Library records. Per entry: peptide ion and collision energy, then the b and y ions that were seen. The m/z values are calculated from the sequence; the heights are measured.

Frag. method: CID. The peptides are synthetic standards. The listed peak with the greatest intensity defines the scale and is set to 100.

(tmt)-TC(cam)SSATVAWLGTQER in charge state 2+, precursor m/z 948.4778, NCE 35
"331.218","20" <b(1)>
"432.220","4" <y(3)>
"445.230","10" <y(7)^2>
"491.249","11" <b(2)>
"530.283","3" <y(9)^2>
"533.268","4" <y(4)>
"578.281","17" <b(3)>
"580.807","4" <y(10)^2>
"590.289","72" <y(5)>
"616.325","2" <y(11)^2>
"659.841","10" <y(12)^2>
"665.313","42" <b(4)>
"703.373","38" <y(6)>
"736.350","35" <b(5)>
"783.372","3" <y(14)^2>
"837.397","67" <b(6)>
"889.453","60" <y(7)>
"936.466","34" <b(7)>
"960.490","69" <y(8)>
"1007.503","100" <b(8)>
"1059.558","37" <y(9)>
"1160.606","33" <y(10)>
"1193.582","37" <b(9)>
"1231.643","28" <y(11)>
"1306.666","73" <b(10)>
"1318.675","37" <y(12)>
"1363.688","21" <b(11)>
"1405.707","29" <y(13)>
"1464.735","3" <b(12)>
"1565.738","33" <y(14)>
"1592.794","8" <b(13)>
"1721.837","26" <b(14)>

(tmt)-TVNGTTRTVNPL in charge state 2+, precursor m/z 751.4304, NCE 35
"229.155","10" <y(2)>
"331.218","12" <b(1)>
"343.198","4" <y(3)>
"430.286","10" <b(2)>
"479.769","8" <y(9)^2>
"530.801","12" <b(8)^2>
"536.791","4" <y(10)^2>
"543.314","2" <y(5)>
"544.329","12" <b(3)>
"580.335","10" <b(9)^2>
"586.325","4" <y(11)^2>
"601.351","8" <b(4)>
"637.357","100" <b(10)^2>
"685.883","71" <b(11)^2>
"699.415","8" <y(6)>
"702.398","17" <b(5)>
"800.462","6" <y(7)>
"803.446","6" <b(6)>
"901.510","6" <y(8)>
"958.532","19" <y(9)>
"959.547","6" <b(7)>
"1060.595","2" <b(8)>
"1072.575","25" <y(10)>
"1159.663","13" <b(9)>
"1171.643","19" <y(11)>
"1273.706","23" <b(10)>

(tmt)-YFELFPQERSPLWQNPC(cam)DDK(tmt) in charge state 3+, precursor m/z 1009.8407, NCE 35
"376.276","60" <y(1)>
"393.234","16" <b(1)>
"432.210","3" <y(5)^2>
"489.232","2" <y(6)^2>
"491.303","48" <y(2)>
"540.302","16" <b(2)>
"553.261","2" <y(7)^2>
"606.330","6" <y(3)>
"646.301","1" <y(8)^2>
"669.345","59" <b(3)>
"720.380","18" <b(9)^2>
"751.369","3" <y(10)^2>
"763.896","7" <b(10)^2>
"766.360","7" <y(4)>
"782.429","50" <b(4)>
"794.885","3" <y(11)^2>
"812.422","4" <b(11)^2>
"863.413","67" <y(5)>
"868.964","21" <b(12)^2>
"872.936","37" <y(12)^2>
"929.497","72" <b(5)>
"937.457","5" <y(13)^2>
"962.004","15" <b(13)^2>
"977.456","28" <y(6)>
"1026.033","11" <b(14)^2>
"1026.550","23" <b(6)>
"1050.013","77" <y(15)^2>
"1083.055","73" <b(15)^2>
"1105.515","5" <y(7)>
"1123.547","40" <y(16)^2>
"1131.581","3" <b(16)^2>
"1154.608","3" <b(7)>
"1180.089","43" <y(17)^2>
"1211.596","3" <b(17)^2>
"1244.610","12" <y(18)^2>
"1269.110","93" <b(18)^2>
"1283.651","12" <b(8)>
"1291.594","9" <y(8)>
"1318.144","53" <y(19)^2>
"1326.623","100" <b(19)^2>
"1404.678","2" <y(9)>
"1439.752","3" <b(9)>
"1501.731","9" <y(10)>
"1526.784","4" <b(10)>
"1588.763","5" <y(11)>
"1736.921","3" <b(12)>
"1744.864","2" <y(12)>
"1923.000","4" <b(13)>

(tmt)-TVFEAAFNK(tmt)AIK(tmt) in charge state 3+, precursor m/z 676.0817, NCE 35
"331.218","27" <b(1)>
"376.276","48" <y(1)>
"430.286","21" <b(2)>
"459.331","21" <y(4)^2>
"489.360","30" <y(2)>
"516.352","27" <y(5)^2>
"560.397","36" <y(3)>
"577.355","18" <b(3)>
"589.887","45" <y(6)^2>
"625.405","30" <y(7)^2>
"660.924","61" <y(8)^2>
"706.397","36" <b(4)>
"725.445","24" <y(9)^2>
"733.924","52" <b(9)^2>
"769.443","70" <b(10)^2>
"777.434","21" <b(5)>
"798.979","82" <y(10)^2>
"825.985","61" <b(11)^2>
"848.472","100" <b(6)>
"917.655","21" <y(4)>
"995.540","12" <b(7)>
"1031.698","9" <y(5)>
"1109.583","6" <b(8)>
"1178.766","3" <y(6)>
"1249.803","3" <y(7)>
"1320.840","3" <y(8)>

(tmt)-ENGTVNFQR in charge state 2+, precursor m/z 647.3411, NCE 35
"303.178","7" <y(2)>
"332.182","2" <y(5)^2>
"359.213","44" <b(1)>
"382.706","2" <y(6)^2>
"450.246","13" <y(3)>
"468.238","2" <y(8)^2>
"473.256","28" <b(2)>
"530.277","22" <b(3)>
"564.289","18" <y(4)>
"631.325","72" <b(4)>
"663.357","16" <y(5)>
"730.393","77" <b(5)>
"764.405","12" <y(6)>
"821.426","37" <y(7)>
"844.436","100" <b(6)>
"935.469","80" <y(8)>
"991.505","47" <b(7)>
"1119.563","57" <b(8)>

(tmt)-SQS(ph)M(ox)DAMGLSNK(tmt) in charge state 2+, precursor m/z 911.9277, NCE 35
"317.202","4" <b(1)>
"376.276","11" <y(1)>
"445.261","8" <b(2)>
"490.319","11" <y(2)>
"577.351","24" <y(3)>
"612.259","1" <b(3)>
"690.435","7" <y(4)>
"747.456","35" <y(5)>
"753.830","2" <y(11)^2>
"759.295","2" <b(4)>
"874.322","40" <b(5)>
"878.497","26" <y(6)>
"945.359","8" <b(6)>
"949.534","100" <y(7)>
"1064.561","10" <y(8)>
"1076.399","14" <b(7)>
"1133.421","2" <b(8)>
"1211.596","20" <y(9)>
"1246.505","10" <b(9)>
"1378.594","3" <y(10)>
"1447.580","4" <b(11)>
"1506.653","1" <y(11)>

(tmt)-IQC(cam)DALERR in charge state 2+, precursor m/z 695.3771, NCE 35
"322.696","1" <y(5)^2>
"331.220","20" <y(2)>
"343.254","8" <b(1)>
"471.313","6" <b(2)>
"524.254","5" <y(8)^2>
"573.347","2" <y(4)>
"608.321","18" <b(8)^2>
"631.344","11" <b(3)>
"644.384","72" <y(5)>
"746.370","100" <b(4)>
"759.411","6" <y(6)>
"817.408","6" <b(5)>
"919.441","1" <y(7)>
"930.492","6" <b(6)>
"1047.500","5" <y(8)>
"1059.534","37" <b(7)>
"1215.635","65" <b(8)>

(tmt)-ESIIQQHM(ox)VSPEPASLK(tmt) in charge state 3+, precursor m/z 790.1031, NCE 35
"372.744","2" <y(5)^2>
"376.276","9" <y(1)>
"485.792","4" <y(7)^2>
"489.360","4" <y(2)>
"529.308","2" <y(8)^2>
"533.298","43" <b(7)^2>
"559.329","9" <b(3)>
"576.392","15" <y(3)>
"606.816","85" <b(8)^2>
"647.429","7" <y(4)>
"652.360","2" <y(10)^2>
"656.350","33" <b(9)^2>
"672.413","11" <b(4)>
"699.866","61" <b(10)^2>
"720.890","11" <y(11)^2>
"744.482","61" <y(5)>
"748.392","2" <b(11)^2>
"800.472","13" <b(5)>
"812.914","26" <b(12)^2>
"873.524","7" <y(6)>
"896.959","4" <b(14)^2>
"928.530","28" <b(6)>
"970.577","100" <y(7)>
"1005.548","4" <y(16)^2>
"1057.609","52" <y(8)>
"1065.589","11" <b(7)>
"1156.677","22" <y(9)>
"1303.713","4" <y(10)>

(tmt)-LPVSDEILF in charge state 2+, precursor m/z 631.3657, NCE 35
"279.170","28" <y(2)>
"343.254","6" <b(1)>
"539.375","6" <b(3)>
"870.477","22" <b(6)>
"919.477","6" <y(8)>
"983.561","100" <b(7)>
"1096.645","6" <b(8)>

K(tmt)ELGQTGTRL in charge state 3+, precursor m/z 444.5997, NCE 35
"274.164","7" <y(5)^2>
"288.203","7" <y(2)>
"300.700","20" <b(3)^2>
"329.210","67" <b(4)^2>
"338.193","33" <y(6)^2>
"366.704","53" <y(7)^2>
"389.251","13" <y(3)>
"393.240","100" <b(5)^2>
"423.246","47" <y(8)^2>
"446.272","13" <y(4)>
"472.274","13" <b(7)^2>
"487.308","67" <b(2)>
"522.798","7" <b(8)^2>
"547.320","80" <y(5)>
"600.392","100" <b(3)>
"657.413","40" <b(4)>
"675.378","7" <y(6)>
"732.400","7" <y(7)>

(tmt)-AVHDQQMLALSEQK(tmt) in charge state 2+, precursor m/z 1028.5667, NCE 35
"301.207","9" <b(1)>
"376.276","31" <y(1)>
"400.276","26" <b(2)>
"504.334","26" <y(2)>
"509.311","9" <y(7)^2>
"520.263","3" <b(7)^2>
"537.335","19" <b(3)>
"576.805","5" <b(8)^2>
"612.324","7" <b(9)^2>
"633.377","14" <y(3)>
"638.860","3" <y(9)^2>
"652.362","100" <b(4)>
"702.890","5" <y(10)^2>
"712.382","2" <b(11)^2>
"720.409","71" <y(4)>
"760.403","3" <y(11)^2>
"776.903","5" <b(12)^2>
"780.420","21" <b(5)>
"828.932","14" <y(12)^2>
"833.493","55" <y(5)>
"878.467","10" <y(13)^2>
"904.530","53" <y(6)>
"908.479","41" <b(6)>
"1017.614","26" <y(7)>
"1039.519","21" <b(7)>
"1148.655","26" <y(8)>
"1152.603","43" <b(8)>
"1223.640","43" <b(9)>
"1276.713","16" <y(9)>
"1336.724","38" <b(10)>
"1404.772","72" <y(10)>
"1423.756","9" <b(11)>
"1519.799","31" <y(11)>
"1552.799","9" <b(12)>
"1656.858","29" <y(12)>
"1680.858","14" <b(13)>
"1755.926","7" <y(13)>

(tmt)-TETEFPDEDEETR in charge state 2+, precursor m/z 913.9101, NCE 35
"276.167","19" <y(2)>
"331.218","7" <b(1)>
"405.209","7" <y(3)>
"460.260","24" <b(2)>
"534.252","61" <y(4)>
"561.308","13" <b(3)>
"649.279","18" <y(5)>
"690.351","67" <b(4)>
"778.321","95" <y(6)>
"837.419","74" <b(5)>
"893.348","8" <y(7)>
"934.472","2" <b(6)>
"990.401","48" <y(8)>
"1049.499","100" <b(7)>
"1137.469","46" <y(9)>
"1178.542","18" <b(8)>
"1266.512","10" <y(10)>
"1293.568","66" <b(9)>
"1367.560","30" <y(11)>
"1422.611","16" <b(10)>
"1496.602","12" <y(12)>
"1551.654","30" <b(11)>
"1652.701","7" <b(12)>

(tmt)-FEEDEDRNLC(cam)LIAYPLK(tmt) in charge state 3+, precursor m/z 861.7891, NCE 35
"293.710","1" <y(3)^2>
"376.276","25" <y(1)>
"377.239","7" <b(1)>
"489.360","8" <y(2)>
"506.281","8" <b(2)>
"523.844","1" <y(7)^2>
"575.764","7" <b(7)^2>
"586.413","81" <y(3)>
"603.860","2" <y(8)^2>
"632.786","5" <b(8)^2>
"635.324","7" <b(3)>
"689.328","7" <b(9)^2>
"749.476","32" <y(4)>
"750.351","47" <b(4)>
"769.343","25" <b(10)^2>
"795.474","62" <y(11)^2>
"820.513","34" <y(5)>
"825.885","41" <b(11)^2>
"879.393","11" <b(5)>
"882.427","53" <b(12)^2>
"917.946","100" <b(13)^2>
"933.597","13" <y(6)>
"975.022","13" <y(14)^2>
"994.420","27" <b(6)>
"999.477","82" <b(14)^2>
"1039.543","11" <y(15)^2>
"1046.681","4" <y(7)>
"1048.004","6" <b(15)^2>
"1104.546","21" <b(16)^2>
"1206.712","7" <y(8)>
"1319.796","2" <y(9)>
"1377.648","2" <b(9)>
"1433.839","4" <y(10)>
"1650.763","1" <b(11)>
"1763.847","2" <b(12)>
"1834.884","2" <b(13)>
"1997.948","3" <b(14)>